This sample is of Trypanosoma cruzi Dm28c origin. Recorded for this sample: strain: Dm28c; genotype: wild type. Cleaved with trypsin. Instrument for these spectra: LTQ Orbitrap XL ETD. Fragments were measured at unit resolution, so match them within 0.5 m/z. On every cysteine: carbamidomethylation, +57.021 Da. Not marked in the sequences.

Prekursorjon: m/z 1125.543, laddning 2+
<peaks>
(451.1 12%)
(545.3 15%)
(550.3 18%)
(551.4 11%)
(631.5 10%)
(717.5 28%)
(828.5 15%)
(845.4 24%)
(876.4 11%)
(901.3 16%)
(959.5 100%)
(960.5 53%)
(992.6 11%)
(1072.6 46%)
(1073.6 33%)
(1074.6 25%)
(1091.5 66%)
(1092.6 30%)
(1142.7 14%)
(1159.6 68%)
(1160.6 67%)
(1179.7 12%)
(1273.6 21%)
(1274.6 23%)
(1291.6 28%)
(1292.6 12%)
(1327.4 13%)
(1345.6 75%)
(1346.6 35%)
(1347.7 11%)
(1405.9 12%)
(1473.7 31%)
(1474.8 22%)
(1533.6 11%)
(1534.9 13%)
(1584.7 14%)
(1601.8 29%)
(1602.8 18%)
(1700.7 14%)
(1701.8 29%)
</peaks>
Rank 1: DYTAVVQQWSINQGDDAALR (prob. 99%)
Mods: none
Bonds covered: 11 of 19
Species: Trypanosoma cruzi
Neutral mass: 2249.071 Da
Peak labels:
<peaks>
(451.1 12%) = b4
(545.3 15%) = y5
(550.3 18%) = b5
(551.4 11%) = n/a
(631.5 10%) = n/a
(717.5 28%) = y7
(828.5 15%) = n/a
(845.4 24%) = y8
(876.4 11%) = n/a
(901.3 16%) = n/a
(959.5 100%) = y9
(960.5 53%) = y9 isotope
(992.6 11%) = n/a
(1072.6 46%) = y10
(1073.6 33%) = y10 isotope
(1074.6 25%) = n/a
(1091.5 66%) = b9
(1092.6 30%) = b9 isotope
(1142.7 14%) = n/a
(1159.6 68%) = y11
(1160.6 67%) = n/a
(1179.7 12%) = n/a
(1273.6 21%) = b11-H2O
(1274.6 23%) = b11-NH3
(1291.6 28%) = b11
(1292.6 12%) = b11 isotope
(1327.4 13%) = n/a
(1345.6 75%) = y12
(1346.6 35%) = y12 isotope
(1347.7 11%) = n/a
(1405.9 12%) = n/a
(1473.7 31%) = y13
(1474.8 22%) = y13 isotope
(1533.6 11%) = b13
(1534.9 13%) = n/a
(1584.7 14%) = y14-NH3
(1601.8 29%) = y14
(1602.8 18%) = y14 isotope
(1700.7 14%) = y15
(1701.8 29%) = n/a
</peaks>